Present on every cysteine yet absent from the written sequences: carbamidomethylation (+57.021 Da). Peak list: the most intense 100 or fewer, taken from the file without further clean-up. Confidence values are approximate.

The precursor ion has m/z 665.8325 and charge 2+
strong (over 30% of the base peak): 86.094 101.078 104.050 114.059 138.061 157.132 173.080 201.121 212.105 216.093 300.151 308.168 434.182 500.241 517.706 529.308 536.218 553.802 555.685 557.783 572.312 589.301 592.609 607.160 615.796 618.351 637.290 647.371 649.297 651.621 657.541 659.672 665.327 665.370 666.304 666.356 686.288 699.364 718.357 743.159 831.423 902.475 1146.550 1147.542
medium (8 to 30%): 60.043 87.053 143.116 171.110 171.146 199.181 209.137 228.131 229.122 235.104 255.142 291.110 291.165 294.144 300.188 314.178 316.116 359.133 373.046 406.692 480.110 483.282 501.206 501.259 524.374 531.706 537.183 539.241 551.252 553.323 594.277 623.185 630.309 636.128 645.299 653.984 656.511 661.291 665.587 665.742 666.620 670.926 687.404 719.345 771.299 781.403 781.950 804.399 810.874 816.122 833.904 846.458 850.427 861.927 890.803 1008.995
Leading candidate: AIDEAIEWLDR (almost certain, 99%)
Modifications: none
Formula: C59H91N15O20
Monoisotopic mass: 1329.6565 Da
Precursor mass error: -4.5 ppm
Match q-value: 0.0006
Protein match: Heat shock 70 kDa protein (L484_018081, W9QV79)
Neutral mass: 1329.650 Da
Order not shown by the fragments: W8-R11
Assignments: 86.094 = L/I immonium, 157.132 = a2, 300.151 = b3, 500.241 = b5, 589.301 = y4, 630.309 = y10++, 718.357 = y5, 831.423 = y6, 902.475 = y7, 1146.550 = y9

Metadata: The origin of the sample is Morus alba. Experimental condition: material: suspension culture cells; extract: total protein, phenol extraction, tryptic digest. Protein digestion was performed with trypsin. Instrument: 6550 iFunnel Q-TOF LC/MS (fragmentation by CID).